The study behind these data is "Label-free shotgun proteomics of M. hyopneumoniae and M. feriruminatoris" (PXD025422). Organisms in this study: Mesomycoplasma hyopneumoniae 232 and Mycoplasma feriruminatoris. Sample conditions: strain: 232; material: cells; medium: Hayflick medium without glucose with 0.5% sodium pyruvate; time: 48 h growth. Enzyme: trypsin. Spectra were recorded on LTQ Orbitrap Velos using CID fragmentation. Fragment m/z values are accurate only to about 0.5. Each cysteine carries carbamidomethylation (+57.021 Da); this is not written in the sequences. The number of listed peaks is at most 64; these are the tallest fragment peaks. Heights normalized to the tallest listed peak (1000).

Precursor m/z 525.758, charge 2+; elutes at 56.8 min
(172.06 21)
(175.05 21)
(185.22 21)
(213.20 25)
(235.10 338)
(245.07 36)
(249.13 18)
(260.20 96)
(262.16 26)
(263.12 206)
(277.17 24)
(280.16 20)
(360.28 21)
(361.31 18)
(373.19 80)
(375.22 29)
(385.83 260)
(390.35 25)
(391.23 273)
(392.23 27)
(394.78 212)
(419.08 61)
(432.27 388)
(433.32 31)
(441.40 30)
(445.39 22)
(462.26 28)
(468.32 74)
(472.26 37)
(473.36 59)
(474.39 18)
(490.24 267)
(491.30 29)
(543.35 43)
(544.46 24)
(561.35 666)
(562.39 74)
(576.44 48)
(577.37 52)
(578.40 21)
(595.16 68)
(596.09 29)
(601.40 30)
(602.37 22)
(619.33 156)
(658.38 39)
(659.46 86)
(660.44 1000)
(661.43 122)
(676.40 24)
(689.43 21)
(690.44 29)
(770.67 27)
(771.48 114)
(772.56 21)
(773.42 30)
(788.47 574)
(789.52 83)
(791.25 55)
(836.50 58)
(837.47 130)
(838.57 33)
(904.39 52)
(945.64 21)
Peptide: DFQVEGDLK
How sure: very strong
Mods: none
Theoretical neutral mass: 1049.5029 Da
Bond coverage: 8 of 8
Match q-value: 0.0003
Source protein: Small ribosomal subunit protein uS8 (rpsH, Q601K0)
Position in protein: 49-57
Measured neutral mass: 1049.501 Da
What each peak is: 660.44 (y6), 561.35 (y5), 788.47 (y7), 432.27 (y4), 235.10 (a2), 391.23 (b3), 490.24 (b4), 385.83 (y7-H2O²⁺), 394.78 (y7²⁺), 263.12 (b2), 619.33 (b5), 661.43 (y6 isotope), 771.48 (y7-NH3), 260.20 (y2), 789.52 (y7 isotope), 373.19 (b3-H2O), 468.32 (y8²⁺), 562.39 (y5 isotope), 904.39 (b8), 543.35 (y5-H2O), 658.38 (b6-H2O), 472.26 (b4-H2O), 245.07 (b2-H2O), 433.32 (y4 isotope), 601.40 (b5-H2O), 773.42 (b7-H2O), 491.30 (b4 isotope), 375.22 (y3), 462.26 (a4), 392.23 (b3 isotope), 676.40 (b6), 772.56 (y7-NH3 isotope)